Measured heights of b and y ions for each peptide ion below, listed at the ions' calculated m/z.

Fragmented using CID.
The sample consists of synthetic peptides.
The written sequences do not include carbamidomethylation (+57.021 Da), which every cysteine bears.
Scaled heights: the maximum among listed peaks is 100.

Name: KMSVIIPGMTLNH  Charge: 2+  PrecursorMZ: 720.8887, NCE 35
260.143 3 b2
270.120 4 y2
336.709 1 b6++
347.175 1 b3
383.204 2 y3
385.236 1 b7++
446.243 4 b4
479.267 1 b9++
484.251 8 y4
498.271 22 y9++
529.790 3 b10++
547.805 1 y10++
559.327 13 b5
586.333 3 b11++
591.321 2 y11++
615.292 6 y5
643.354 2 b12++
656.841 5 y12++
672.313 66 y6
769.366 100 y7
826.486 18 b8
882.450 24 y8
957.526 4 b9
995.534 49 y9
1058.574 3 b10
1094.603 4 y10
1171.658 8 b11
1181.635 10 y11
1285.701 27 b12
1312.675 7 y12

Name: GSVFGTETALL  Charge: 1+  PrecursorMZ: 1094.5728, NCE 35
678.309 7 b7
704.383 7 y7
779.357 7 b8
850.394 43 b9
851.451 14 y8
950.519 5 y9
963.478 100 b10

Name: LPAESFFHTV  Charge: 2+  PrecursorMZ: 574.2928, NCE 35
211.144 6 b2
219.134 8 y2
282.181 4 b3
356.193 9 y3
411.224 9 b4
433.706 2 y7++
465.229 29 b8++
469.224 3 y8++
498.256 5 b5
503.261 9 y4
515.753 89 b9++
517.751 100 y9++
645.324 3 b6
650.330 7 y5
737.362 16 y6
792.393 4 b7
866.404 12 y7
929.452 15 b8
937.441 21 y8
1030.499 7 b9
1034.494 5 y9

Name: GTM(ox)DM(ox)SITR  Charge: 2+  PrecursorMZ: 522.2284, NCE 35
276.167 42 y2
443.194 100 y7++
476.283 25 y4
623.318 17 y5
738.345 33 y6
768.290 17 b7
885.380 17 y7

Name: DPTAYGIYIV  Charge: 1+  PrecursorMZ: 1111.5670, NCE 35
548.235 3 b5
605.257 4 b6
718.341 33 b7
727.403 4 y6
798.440 1 y7
881.404 51 b8
994.488 100 b9
996.540 2 y9

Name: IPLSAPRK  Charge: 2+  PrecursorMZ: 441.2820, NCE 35
211.144 9 b2
324.228 3 b3
336.214 7 y6++
384.740 100 y7++
400.267 5 y3
411.260 2 b4
471.304 5 y4
482.297 1 b5
558.336 22 y5
671.420 18 y6
768.473 5 y7

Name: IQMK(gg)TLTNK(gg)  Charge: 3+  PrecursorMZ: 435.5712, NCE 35
131.081 2 y1++
188.103 1 y2++
238.627 6 y3++
242.150 31 b2
261.156 27 y1
295.169 3 y4++
308.168 9 b4++
345.693 3 y5++
358.692 10 b5++
373.190 11 b3
375.199 32 y2
415.234 38 b6++
465.758 14 b7++
466.762 12 y6++
476.246 44 y3
522.779 6 b8++
532.282 100 y7++
589.330 9 y4
596.311 39 y8++
615.328 7 b4
690.378 6 y5
716.376 3 b5
829.460 4 b6

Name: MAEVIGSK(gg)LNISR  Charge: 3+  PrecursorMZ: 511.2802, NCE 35
175.119 12 y1
203.085 16 b2
245.143 2 y4++
262.151 12 y2
301.685 3 y5++
332.127 17 b3
375.235 10 y3
422.754 10 y6++
431.196 25 b4
465.739 6 b8++
466.270 15 y7++
489.278 34 y4
494.780 90 y8++
522.281 2 b9++
544.280 15 b5
551.322 47 y9++
579.303 7 b10++
601.301 49 b6
602.362 21 y5
635.845 4 b11++
665.378 92 y11++
679.361 2 b12++
688.333 4 b7
700.896 100 y12++
844.500 1 y6
930.471 2 b8
931.532 2 y7
988.553 4 y8